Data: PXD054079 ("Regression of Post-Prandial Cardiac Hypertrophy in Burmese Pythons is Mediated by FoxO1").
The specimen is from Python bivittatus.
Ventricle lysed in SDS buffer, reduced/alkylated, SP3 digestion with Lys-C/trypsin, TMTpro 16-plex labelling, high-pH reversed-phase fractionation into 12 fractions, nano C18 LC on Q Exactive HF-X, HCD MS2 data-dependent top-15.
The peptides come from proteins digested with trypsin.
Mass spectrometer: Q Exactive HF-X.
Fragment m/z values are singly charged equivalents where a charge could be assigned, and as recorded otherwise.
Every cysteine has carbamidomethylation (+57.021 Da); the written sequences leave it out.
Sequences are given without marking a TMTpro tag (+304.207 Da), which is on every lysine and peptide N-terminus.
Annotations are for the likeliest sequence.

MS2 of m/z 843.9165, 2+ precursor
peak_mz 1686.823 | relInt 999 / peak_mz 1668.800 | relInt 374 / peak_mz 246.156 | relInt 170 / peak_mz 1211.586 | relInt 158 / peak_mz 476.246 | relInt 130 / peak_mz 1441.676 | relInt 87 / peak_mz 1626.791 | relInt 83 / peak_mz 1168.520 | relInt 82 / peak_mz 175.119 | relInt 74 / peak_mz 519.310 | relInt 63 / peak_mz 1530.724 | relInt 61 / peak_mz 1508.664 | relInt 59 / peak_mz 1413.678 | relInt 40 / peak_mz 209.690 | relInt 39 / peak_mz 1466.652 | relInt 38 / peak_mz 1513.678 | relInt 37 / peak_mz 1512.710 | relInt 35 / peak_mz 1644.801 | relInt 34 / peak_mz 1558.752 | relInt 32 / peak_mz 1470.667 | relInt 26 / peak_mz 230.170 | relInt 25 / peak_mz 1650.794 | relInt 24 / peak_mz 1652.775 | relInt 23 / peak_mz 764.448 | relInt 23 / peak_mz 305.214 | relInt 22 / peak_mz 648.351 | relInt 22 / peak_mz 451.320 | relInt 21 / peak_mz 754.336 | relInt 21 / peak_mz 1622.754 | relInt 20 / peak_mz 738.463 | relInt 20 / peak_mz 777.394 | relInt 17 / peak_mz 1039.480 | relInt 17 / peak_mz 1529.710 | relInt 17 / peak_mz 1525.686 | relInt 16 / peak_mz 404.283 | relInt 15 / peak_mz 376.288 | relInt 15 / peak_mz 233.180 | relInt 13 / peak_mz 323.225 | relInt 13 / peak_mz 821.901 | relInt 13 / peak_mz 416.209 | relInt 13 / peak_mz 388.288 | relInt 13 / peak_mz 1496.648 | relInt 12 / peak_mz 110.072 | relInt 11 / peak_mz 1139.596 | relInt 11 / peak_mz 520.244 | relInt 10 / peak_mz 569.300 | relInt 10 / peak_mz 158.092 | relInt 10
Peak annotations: 175.119: y1 +R | 246.156: y2 +A | 476.246: y4 +TE | 754.336: y6 +YD | 1039.480: y8 +ER | 520.244: y8^2 | 1168.520: y9 +E | 404.283: b1 +V | 519.310: b2 +D | 648.351: b3 +E | 777.394: b4 +E | 1211.586: b7 +RYD | 1441.676: b9 +TE | 1512.710: b10 +A | 158.092: y1-17 | 376.288: a1 | 1413.678: a9 | 1686.823: p | 305.214: cleaved tag
Putative peptide: VDEERYDTEAR
Probability correct: 99%
Could also be: n/a
Modifications: only the fixed ones
Calculated mass: 1685.8181 Da
Share of listed intensity explained: 65%
Backbone bonds with an ion: 8 of 10
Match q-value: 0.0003
Source protein: Troponin I, cardiac muscle (TNNI3, A0A9F2WJI2)
Location: 140-150
Order taken from the database: Y6-D7, T8-E9